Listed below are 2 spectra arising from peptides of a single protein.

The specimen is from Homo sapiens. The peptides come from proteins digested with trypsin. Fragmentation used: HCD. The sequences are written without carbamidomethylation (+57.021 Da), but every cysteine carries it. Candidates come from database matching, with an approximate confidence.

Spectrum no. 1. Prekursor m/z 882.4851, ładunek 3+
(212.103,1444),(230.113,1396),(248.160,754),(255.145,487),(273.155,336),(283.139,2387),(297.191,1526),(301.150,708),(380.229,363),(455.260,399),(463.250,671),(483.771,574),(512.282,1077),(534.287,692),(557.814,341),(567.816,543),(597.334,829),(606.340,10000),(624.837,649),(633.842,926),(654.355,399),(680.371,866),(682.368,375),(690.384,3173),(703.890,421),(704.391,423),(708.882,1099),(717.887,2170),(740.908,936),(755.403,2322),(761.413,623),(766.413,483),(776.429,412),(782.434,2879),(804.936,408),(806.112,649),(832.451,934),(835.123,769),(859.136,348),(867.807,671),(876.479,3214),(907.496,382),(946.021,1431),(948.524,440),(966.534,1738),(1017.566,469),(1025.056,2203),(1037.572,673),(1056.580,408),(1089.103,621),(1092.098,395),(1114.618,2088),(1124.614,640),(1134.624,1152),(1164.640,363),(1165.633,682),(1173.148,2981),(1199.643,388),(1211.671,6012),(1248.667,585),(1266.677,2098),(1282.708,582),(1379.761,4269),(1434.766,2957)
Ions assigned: 212.103 -> b(3)-H2O, 230.113 -> b(3), 248.160 -> y(2), 273.155 -> a(4), 283.139 -> b(4)-H2O, 297.191 -> int(PAK), 301.150 -> b(4), 380.229 -> int(PPGK), 455.260 -> int(PAKGT), 463.250 -> y(4), 512.282 -> int(PGKGAT), 534.287 -> y(5), 557.814 -> y(12)++, 597.334 -> b(7), 606.340 -> y(13)++, 624.837 -> b(15)-H2O++, 633.842 -> b(15)++, 654.355 -> b(8), 682.368 -> b(16)++, 690.384 -> y(15)++, 704.391 -> y(7), 708.882 -> b(17)-H2O++, 717.887 -> b(17)++, 740.908 -> y(16)++, 755.403 -> b(9), 761.413 -> y(8), 766.413 -> b(18)++, 776.429 -> y(17)++, 804.936 -> y(18)++, 806.112 -> y(27)+++, 832.451 -> y(9), 835.123 -> y(28)+++, 876.479 -> parent-H2O+++, 907.496 -> b(21)++, 946.021 -> y(21)++, 1017.566 -> y(11), 1025.056 -> y(23)++, 1037.572 -> b(12), 1056.580 -> b(25)++, 1089.103 -> y(24)++, 1092.098 -> b(26)++, 1114.618 -> y(12), 1124.614 -> y(25)++, 1164.640 -> y(26)-NH3++, 1165.633 -> b(14), 1173.148 -> y(26)++, 1199.643 -> b(28)++, 1211.671 -> y(13), 1248.667 -> b(15)-H2O, 1266.677 -> b(15), 1282.708 -> y(14), 1379.761 -> y(15), 1434.766 -> b(17)
Best match: AASAPAKGTPGKGATPAPPGKAGAVASQTK (0.99)

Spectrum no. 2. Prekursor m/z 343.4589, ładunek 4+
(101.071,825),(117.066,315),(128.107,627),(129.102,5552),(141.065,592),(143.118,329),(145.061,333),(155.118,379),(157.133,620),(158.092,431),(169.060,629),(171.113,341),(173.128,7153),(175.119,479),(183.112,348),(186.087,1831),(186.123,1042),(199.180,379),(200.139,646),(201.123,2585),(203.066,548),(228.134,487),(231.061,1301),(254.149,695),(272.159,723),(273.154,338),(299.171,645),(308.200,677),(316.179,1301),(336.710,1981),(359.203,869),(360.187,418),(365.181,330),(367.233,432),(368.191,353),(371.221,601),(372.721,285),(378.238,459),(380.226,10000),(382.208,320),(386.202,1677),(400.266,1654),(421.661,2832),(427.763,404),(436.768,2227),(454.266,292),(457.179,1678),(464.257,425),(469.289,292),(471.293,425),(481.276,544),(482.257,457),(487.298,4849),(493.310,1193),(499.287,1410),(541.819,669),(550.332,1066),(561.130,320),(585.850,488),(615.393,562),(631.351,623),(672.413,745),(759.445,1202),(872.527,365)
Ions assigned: 117.066 -> int(SG-CO), 129.102 -> y(1)-H2O, 143.118 -> int(VA-CO), 145.061 -> int(SG), 158.092 -> int(AN-CO), 171.113 -> int(VA), 173.128 -> a(2), 183.112 -> b(2)-H2O, 186.087 -> int(AN), 186.123 -> int(GK), 200.139 -> int(NL-CO), 201.123 -> b(2), 228.134 -> int(NL), 254.149 -> b(3)-H2O, 272.159 -> b(3), 273.154 -> int(SGK), 299.171 -> int(ANL), 308.200 -> y(5)++, 336.710 -> y(6)++, 360.187 -> int(SGKS), 368.191 -> b(4)-H2O, 371.221 -> y(7)-H2O++, 380.226 -> y(7)++, 386.202 -> b(4), 400.266 -> y(3), 427.763 -> y(8)-H2O++, 436.768 -> y(8)++, 469.289 -> y(4)-H2O, 471.293 -> a(5), 481.276 -> b(5)-H2O, 482.257 -> b(5)-NH3, 487.298 -> y(4), 493.310 -> y(9)++, 499.287 -> b(5), 541.819 -> y(10)-NH3++, 550.332 -> y(10)++, 585.850 -> y(11)++, 615.393 -> y(5), 672.413 -> y(6), 759.445 -> y(7), 872.527 -> y(8)
Best match: TVANLLSGKSPRK (0.99)

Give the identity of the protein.
Treacle protein (TCOF1, Q13428).

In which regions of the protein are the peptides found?
TVANLLSGKSPRK (147-159), AASAPAKGTPGKGATPAPPGKAGAVASQTK (302-331).

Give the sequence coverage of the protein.
43 of 1488 residues; coverage 3%.